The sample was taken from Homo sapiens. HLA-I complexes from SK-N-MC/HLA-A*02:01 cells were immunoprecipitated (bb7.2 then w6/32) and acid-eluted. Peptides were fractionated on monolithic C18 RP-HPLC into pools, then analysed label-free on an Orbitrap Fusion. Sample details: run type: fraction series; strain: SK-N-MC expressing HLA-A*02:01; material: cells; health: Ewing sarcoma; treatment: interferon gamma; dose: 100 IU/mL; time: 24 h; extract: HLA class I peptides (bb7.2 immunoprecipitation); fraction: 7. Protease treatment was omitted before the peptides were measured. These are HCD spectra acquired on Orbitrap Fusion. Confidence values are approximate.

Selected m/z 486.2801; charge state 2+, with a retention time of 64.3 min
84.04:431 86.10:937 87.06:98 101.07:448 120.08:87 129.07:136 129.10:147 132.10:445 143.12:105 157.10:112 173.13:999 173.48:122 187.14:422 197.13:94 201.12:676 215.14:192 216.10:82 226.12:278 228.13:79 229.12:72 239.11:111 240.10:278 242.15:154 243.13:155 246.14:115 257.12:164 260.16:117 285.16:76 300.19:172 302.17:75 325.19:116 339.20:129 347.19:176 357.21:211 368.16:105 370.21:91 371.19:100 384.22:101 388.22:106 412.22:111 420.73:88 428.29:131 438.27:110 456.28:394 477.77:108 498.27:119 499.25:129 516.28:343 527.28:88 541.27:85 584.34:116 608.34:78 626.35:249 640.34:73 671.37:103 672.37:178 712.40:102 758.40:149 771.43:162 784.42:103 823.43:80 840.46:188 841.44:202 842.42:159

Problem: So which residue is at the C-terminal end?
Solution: The residue is leucine or isoleucine (L/I).

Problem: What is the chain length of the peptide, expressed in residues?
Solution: The peptide is 9 residues long.

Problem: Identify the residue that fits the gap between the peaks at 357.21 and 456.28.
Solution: The residue mass of valine (V) is 99.07, which matches the gap of 99.07.

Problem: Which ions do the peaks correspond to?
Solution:
* 132.10 = y1 +L
* 260.16 = y2 +Q
* 388.22 = y3 +Q
* 516.28 = y4 +Q
* 672.37 = y6 +GV
* 771.43 = y7 +V
* 201.12 = b2 +SL
* 300.19 = b3 +V
* 357.21 = b4 +G
* 456.28 = b5 +V
* 584.34 = b6 +Q
* 712.40 = b7 +Q
* 840.46 = b8 +Q
* 242.15 = y2-H2O
* 243.13 = y2-NH3
* 370.21 = y3-H2O
* 371.19 = y3-NH3
* 498.27 = y4-H2O
* 499.25 = y4-NH3
* 339.20 = b4-H2O
* 438.27 = b5-H2O
* 823.43 = b8-NH3
* 173.13 = a2
* 428.29 = a5
* 477.77 = precursor-NH3++
* 129.10 = internal VG-CO
* 157.10 = internal VG
* 228.13 = internal VQ
* 257.12 = internal QQ
* 285.16 = internal GVQ
* 384.22 = internal VGVQ
* 84.04 = Imm-Q-NH3
* 86.10 = Imm-L/I
* 101.07 = Imm-Q

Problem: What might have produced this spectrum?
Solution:
1) SLVGVQQQL (near certain)
Likely also present: TLSPQVTNL, 2+, precursor 486.77. Ions: b2 215.14, y2 246.14, b3 302.17, y3 347.19, b5 527.28, b6 626.35, y6 671.37, y7 758.40, b8 841.44